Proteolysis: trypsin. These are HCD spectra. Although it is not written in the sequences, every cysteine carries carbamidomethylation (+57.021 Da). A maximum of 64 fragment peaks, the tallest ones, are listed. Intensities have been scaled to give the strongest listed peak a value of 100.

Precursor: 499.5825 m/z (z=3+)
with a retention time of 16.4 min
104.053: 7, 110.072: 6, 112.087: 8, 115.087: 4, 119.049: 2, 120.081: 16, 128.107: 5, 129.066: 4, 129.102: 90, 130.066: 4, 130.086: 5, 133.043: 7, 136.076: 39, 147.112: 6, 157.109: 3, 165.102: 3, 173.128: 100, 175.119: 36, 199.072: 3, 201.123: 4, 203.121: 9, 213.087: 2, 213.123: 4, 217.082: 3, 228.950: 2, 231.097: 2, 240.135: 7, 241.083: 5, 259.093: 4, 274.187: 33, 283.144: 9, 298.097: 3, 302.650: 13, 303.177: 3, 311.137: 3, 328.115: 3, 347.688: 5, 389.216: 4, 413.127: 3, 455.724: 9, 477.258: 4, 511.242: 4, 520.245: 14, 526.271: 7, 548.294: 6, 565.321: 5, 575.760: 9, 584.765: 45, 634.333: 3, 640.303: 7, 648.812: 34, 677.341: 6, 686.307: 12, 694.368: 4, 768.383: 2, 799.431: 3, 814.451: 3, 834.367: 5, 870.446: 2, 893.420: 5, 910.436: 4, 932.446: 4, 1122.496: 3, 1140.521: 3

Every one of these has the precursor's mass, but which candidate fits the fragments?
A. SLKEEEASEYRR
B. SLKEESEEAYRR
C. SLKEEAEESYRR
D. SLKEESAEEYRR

B, sequence SLKEESEEAYRR.

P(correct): 99%
Peak assignments: 112.087 immonium R-NH3; 136.076 immonium Y; 157.109 y_1-H2O; 173.128 a_2; 175.119 y_1; 199.072 internal-ES-H2O; 201.123 b_2; 217.082 internal-ES; 231.097 internal-EE-CO; 241.083 internal-EE-H2O; 259.093 internal-EE; 347.688 y_5^2; 455.724 y_7^2; 477.258 y_3-NH3; 511.242 y_8-H2O^2; 520.245 y_8^2; 548.294 y_4-NH3; 565.321 y_4; 575.760 y_9-H2O^2; 584.765 y_9^2; 640.303 y_10-NH3^2; 648.812 y_10^2; 677.341 y_5-NH3; 694.368 y_5; 893.420 y_7-NH3; 910.436 y_7